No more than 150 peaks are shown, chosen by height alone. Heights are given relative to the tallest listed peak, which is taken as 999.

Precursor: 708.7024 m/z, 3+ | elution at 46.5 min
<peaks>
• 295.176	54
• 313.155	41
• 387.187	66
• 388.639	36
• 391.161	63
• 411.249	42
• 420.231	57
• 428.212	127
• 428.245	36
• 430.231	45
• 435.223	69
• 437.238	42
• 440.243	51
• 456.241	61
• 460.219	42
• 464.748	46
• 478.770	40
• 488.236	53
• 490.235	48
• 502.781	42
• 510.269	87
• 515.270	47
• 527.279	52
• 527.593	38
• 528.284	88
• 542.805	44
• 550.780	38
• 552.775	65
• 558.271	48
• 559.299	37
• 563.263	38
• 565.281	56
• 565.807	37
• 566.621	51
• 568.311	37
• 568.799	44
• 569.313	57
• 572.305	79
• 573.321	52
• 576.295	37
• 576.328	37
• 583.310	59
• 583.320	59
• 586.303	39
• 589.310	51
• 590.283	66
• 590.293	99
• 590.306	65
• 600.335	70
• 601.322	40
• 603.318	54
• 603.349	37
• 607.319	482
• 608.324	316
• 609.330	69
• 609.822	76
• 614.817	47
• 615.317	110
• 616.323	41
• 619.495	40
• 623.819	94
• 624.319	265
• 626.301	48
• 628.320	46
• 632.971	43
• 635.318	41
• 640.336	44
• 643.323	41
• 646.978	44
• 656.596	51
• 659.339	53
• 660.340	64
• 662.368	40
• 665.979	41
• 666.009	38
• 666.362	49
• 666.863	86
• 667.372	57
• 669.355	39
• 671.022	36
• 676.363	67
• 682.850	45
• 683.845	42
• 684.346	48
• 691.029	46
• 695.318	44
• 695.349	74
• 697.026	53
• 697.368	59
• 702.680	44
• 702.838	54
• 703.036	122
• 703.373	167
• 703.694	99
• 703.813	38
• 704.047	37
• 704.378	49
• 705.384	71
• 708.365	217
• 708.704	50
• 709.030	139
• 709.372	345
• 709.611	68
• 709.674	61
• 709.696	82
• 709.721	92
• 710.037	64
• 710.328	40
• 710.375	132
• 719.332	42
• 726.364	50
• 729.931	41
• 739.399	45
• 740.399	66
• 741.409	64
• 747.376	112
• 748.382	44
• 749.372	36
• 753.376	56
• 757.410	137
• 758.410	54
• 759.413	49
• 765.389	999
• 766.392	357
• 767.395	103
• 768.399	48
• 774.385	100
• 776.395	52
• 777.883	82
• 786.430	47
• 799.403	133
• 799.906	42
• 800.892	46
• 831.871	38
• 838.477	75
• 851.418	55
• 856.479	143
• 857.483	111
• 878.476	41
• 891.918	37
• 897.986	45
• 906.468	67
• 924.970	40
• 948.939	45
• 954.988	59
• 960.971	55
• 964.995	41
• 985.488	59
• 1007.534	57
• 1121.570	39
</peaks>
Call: EKETLGVVFDQIGTPTYAR
Match confidence: 90%
Chemical formula: C95H150N24O31 | Calculated mass: 2123.0899 Da | Matched intensity: 38% | Taxon: Phocaeicola dorei | Measured neutral mass: 2123.085 Da
Peak identities: b_3 (387.187); internal-FDQ (391.161); b_8-17^2 (420.231); b_4 (488.236); y_4 (510.269); b_10-18^2 (550.780); y_10-17^2 (552.775); a_5 (573.321); b_5-18 (583.310); y_5-18 (589.310); y_5-17 (590.293); b_5 (601.322); y_5 (607.319); y_5 isotope (608.324); y_5 2nd isotope (609.330); b_11-18^2 (614.817); b_11^2 (623.819); y_11-17^2 (626.301); b_6-18 (640.336); y_12^2 (684.346); precursor^3 (708.704); b_7-18 (739.399); y_7-18 (747.376); y_7-18 isotope (748.382); b_7 (757.410); b_7 isotope (758.410); b_7 2nd isotope (759.413); y_7 (765.389); y_7 isotope (766.392); y_7 2nd isotope (767.395); y_7 3rd isotope (768.399); b_15-17^2 (799.403); b_15-17^2 isotope (799.906); b_8 (856.479); b_8 isotope (857.483); y_8 (878.476)

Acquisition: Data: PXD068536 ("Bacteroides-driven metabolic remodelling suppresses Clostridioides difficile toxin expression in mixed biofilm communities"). Sample species: Phocaeicola dorei CL02T00C15. Sample conditions: strain: CL02T00C15; medium: SAB+ broth. Peptides were produced with trypsin as the protease. Spectra from timsTOF Pro.